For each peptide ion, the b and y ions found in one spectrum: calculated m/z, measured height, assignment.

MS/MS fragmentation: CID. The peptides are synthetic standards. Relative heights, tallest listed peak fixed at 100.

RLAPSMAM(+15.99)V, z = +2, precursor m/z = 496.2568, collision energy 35
pk 263.161 1 b5++
pk 265.122 8 y2+
pk 270.192 1 b2+
pk 328.681 1 b6++
pk 336.159 6 y3+
pk 341.230 20 b3+
pk 364.200 13 b7++
pk 437.717 100 b8++
pk 467.199 2 y4+
pk 525.314 2 b5+
pk 554.231 1 y5+
pk 651.284 17 y6+
pk 656.355 10 b6+
pk 722.321 1 y7+
pk 727.392 22 b7+
pk 835.405 1 y8+
pk 874.427 9 b8+

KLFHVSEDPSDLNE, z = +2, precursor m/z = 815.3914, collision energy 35
pk 242.186 1 b2+
pk 262.103 4 y2+
pk 375.187 4 y3+
pk 389.255 2 b3+
pk 490.214 1 y4+
pk 526.314 8 b4+
pk 527.272 8 b9++
pk 570.788 1 b10++
pk 577.246 1 y5+
pk 621.268 1 y11++
pk 625.382 29 b5+
pk 628.301 14 b11++
pk 674.299 71 y6+
pk 684.843 24 b12++
pk 712.414 5 b6+
pk 741.865 77 b13++
pk 751.344 3 y13++
pk 789.326 12 y7+
pk 841.457 15 b7+
pk 918.369 1 y8+
pk 956.484 100 b8+
pk 1005.401 14 y9+
pk 1053.536 2 b9+
pk 1104.469 5 y10+
pk 1140.568 6 b10+
pk 1241.528 7 y11+
pk 1255.595 21 b11+
pk 1368.679 20 b12+
pk 1388.596 3 y12+
pk 1482.722 1 b13+
pk 1501.681 1 y13+

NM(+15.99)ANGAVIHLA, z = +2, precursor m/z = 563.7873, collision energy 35
pk 203.139 3 y2+
pk 262.086 28 b2+
pk 312.197 1 y6++
pk 333.123 7 b3+
pk 340.198 24 y3+
pk 397.730 3 y8++
pk 433.248 1 y9++
pk 447.166 16 b4+
pk 453.282 23 y4+
pk 462.721 28 b9++
pk 504.187 6 b5+
pk 506.766 16 y10++
pk 519.263 100 b10++
pk 552.350 34 y5+
pk 575.224 5 b6+
pk 623.388 8 y6+
pk 674.293 9 b7+
pk 680.409 30 y7+
pk 787.377 7 b8+
pk 794.452 23 y8+
pk 865.489 53 y9+
pk 924.436 4 b9+
pk 1012.524 1 y10+
pk 1037.520 1 b10+

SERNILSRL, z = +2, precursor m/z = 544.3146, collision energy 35
pk 217.082 8 b2+
pk 244.117 4 b4++
pk 288.203 3 y2+
pk 300.659 1 b5++
pk 301.205 1 y5++
pk 357.201 4 b6++
pk 358.227 9 y6++
pk 373.183 12 b3+
pk 375.235 20 y3+
pk 400.717 2 b7++
pk 436.277 100 y7++
pk 478.767 86 b8++
pk 487.226 7 b4+
pk 500.799 3 y8++
pk 600.310 15 b5+
pk 601.403 19 y5+
pk 713.394 46 b6+
pk 715.446 36 y6+
pk 800.426 16 b7+
pk 871.547 1 y7+
pk 956.527 8 b8+
pk 1000.590 1 y8+

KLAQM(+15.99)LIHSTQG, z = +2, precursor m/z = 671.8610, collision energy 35
pk 204.098 7 y2+
pk 242.186 1 b2+
pk 305.146 3 y3+
pk 313.223 3 b3+
pk 351.204 4 b6++
pk 378.206 1 y7++
pk 392.178 9 y4+
pk 441.282 1 b4+
pk 451.724 1 y8++
pk 476.276 11 b8++
pk 519.792 12 b9++
pk 529.237 46 y5+
pk 551.271 5 y10++
pk 570.316 17 b10++
pk 588.317 3 b5+
pk 607.814 12 y11++
pk 634.345 100 b11++
pk 642.321 15 y6+
pk 701.401 8 b6+
pk 755.405 5 y7+
pk 814.486 44 b7+
pk 902.440 6 y8+
pk 951.544 41 b8+
pk 1030.499 3 y9+
pk 1038.576 14 b9+
pk 1101.536 11 y10+
pk 1139.624 71 b10+
pk 1214.620 34 y11+

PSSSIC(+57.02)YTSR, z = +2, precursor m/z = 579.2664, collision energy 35
pk 175.119 2 y1+
pk 185.092 10 b2+
pk 262.151 11 y2+
pk 272.124 6 b3+
pk 343.650 3 y5++
pk 359.156 7 b4+
pk 363.199 15 y3+
pk 400.192 4 y6++
pk 472.240 13 b5+
pk 487.224 4 y8++
pk 526.262 26 y4+
pk 530.740 3 y9++
pk 632.271 4 b6+
pk 686.293 100 y5+
pk 795.334 3 b7+
pk 799.377 32 y6+
pk 886.409 27 y7+
pk 896.382 2 b8+
pk 973.441 73 y8+
pk 983.414 2 b9+
pk 1060.473 34 y9+

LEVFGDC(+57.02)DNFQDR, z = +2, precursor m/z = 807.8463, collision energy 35
pk 243.134 14 b2+
pk 290.146 6 y2+
pk 342.202 18 b3+
pk 397.675 1 y6++
pk 418.204 16 y3+
pk 477.690 1 y7++
pk 489.271 8 b4+
pk 535.204 1 y8++
pk 546.292 3 b5+
pk 563.715 4 y9++
pk 565.273 19 y4+
pk 637.249 57 y10++
pk 661.319 11 b6+
pk 679.316 20 y5+
pk 686.783 84 y11++
pk 751.304 6 y12++
pk 794.343 15 y6+
pk 821.350 2 b7+
pk 936.377 11 b8+
pk 954.373 37 y7+
pk 1050.420 7 b9+
pk 1069.400 26 y8+
pk 1126.422 100 y9+
pk 1197.488 7 b10+
pk 1273.490 67 y10+
pk 1325.547 5 b11+
pk 1372.559 12 y11+
pk 1440.574 5 b12+
pk 1501.601 1 y12+

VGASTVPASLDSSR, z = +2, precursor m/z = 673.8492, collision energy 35
pk 228.134 1 b3+
pk 262.151 1 y2+
pk 315.166 1 b4+
pk 349.183 1 y3+
pk 368.185 1 y7++
pk 416.214 4 b5+
pk 464.210 2 y4+
pk 466.246 1 y9++
pk 515.282 14 b6+
pk 560.286 1 y11++
pk 577.294 1 y5+
pk 595.804 1 y12++
pk 612.335 1 b7+
pk 624.315 1 y13++
pk 664.326 2 y6+
pk 683.372 1 b8+
pk 735.363 1 y7+
pk 770.404 1 b9+
pk 832.416 100 y8+
pk 883.488 1 b10+
pk 931.484 8 y9+
pk 998.515 1 b11+
pk 1032.532 3 y10+
pk 1085.547 1 b12+
pk 1119.564 2 y11+
pk 1172.579 1 b13+
pk 1190.601 1 y12+
pk 1247.623 1 y13+

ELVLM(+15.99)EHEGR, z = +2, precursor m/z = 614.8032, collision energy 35
pk 175.119 2 y1+
pk 232.140 32 y2+
pk 243.134 26 b2+
pk 314.146 2 y5++
pk 342.202 26 b3+
pk 361.183 27 y3+
pk 387.664 9 y6++
pk 444.206 47 y7++
pk 455.286 7 b4+
pk 493.740 100 y8++
pk 498.242 40 y4+
pk 499.237 8 b8++
pk 550.282 29 y9++
pk 602.322 6 b5+
pk 627.284 42 y5+
pk 731.364 9 b6+
pk 774.320 62 y6+
pk 868.423 17 b7+
pk 887.404 77 y7+
pk 986.472 28 y8+
pk 997.466 24 b8+
pk 1054.487 6 b9+
pk 1099.556 1 y9+

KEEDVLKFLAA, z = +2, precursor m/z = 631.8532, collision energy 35
pk 258.145 7 b2+
pk 274.176 4 y3+
pk 275.173 1 y5++
pk 331.715 1 y6++
pk 381.250 1 y7++
pk 387.187 7 b3+
pk 421.245 9 y4+
pk 495.269 15 b8++
pk 502.214 43 b4+
pk 503.284 5 y9++
pk 549.340 28 y5+
pk 551.811 90 b9++
pk 587.329 85 b10++
pk 601.283 48 b5+
pk 662.424 25 y6+
pk 714.367 100 b6+
pk 761.492 25 y7+
pk 842.462 46 b7+
pk 876.519 11 y8+
pk 989.530 18 b8+
pk 1005.562 20 y9+
pk 1102.614 14 b9+
pk 1134.604 29 y10+
pk 1173.651 1 b10+

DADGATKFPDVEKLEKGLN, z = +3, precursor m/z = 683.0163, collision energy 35
pk 216.134 1 y4++
pk 246.145 1 y2+
pk 280.656 1 y5++
pk 302.098 7 b3+
pk 303.166 3 y3+
pk 330.153 1 b7++
pk 337.198 1 y6++
pk 359.120 8 b4+
pk 401.245 16 y7++
pk 430.157 11 b5+
pk 431.261 15 y4+
pk 452.214 2 b9++
pk 465.766 6 y8++
pk 509.727 3 b10++
pk 515.301 86 y9++
pk 531.205 9 b6+
pk 559.262 5 b11++
pk 560.304 28 y5+
pk 572.814 3 y10++
pk 621.340 100 y11++
pk 623.783 5 b12++
pk 659.299 9 b7+
pk 673.388 50 y6+
pk 687.830 1 b13++
pk 694.875 36 y12++
pk 744.372 15 b14++
pk 758.922 19 y13++
pk 801.483 39 y7+
pk 806.368 29 b8+
pk 808.894 14 b15++
pk 809.446 80 y14++
pk 844.965 14 y15++
pk 873.475 49 y16++
pk 901.452 12 b17++
pk 903.421 4 b9+
pk 930.525 39 y8+
pk 930.989 39 y17++
pk 957.994 56 b18++
pk 1018.448 46 b10+
pk 1029.594 5 y9+
pk 1117.516 10 b11+
pk 1144.621 1 y10+
pk 1241.674 9 y11+
pk 1246.559 16 b12+
pk 1374.654 1 b13+
pk 1388.742 2 y12+
pk 1487.738 1 b14+
pk 1516.837 1 y13+
pk 1616.780 1 b15+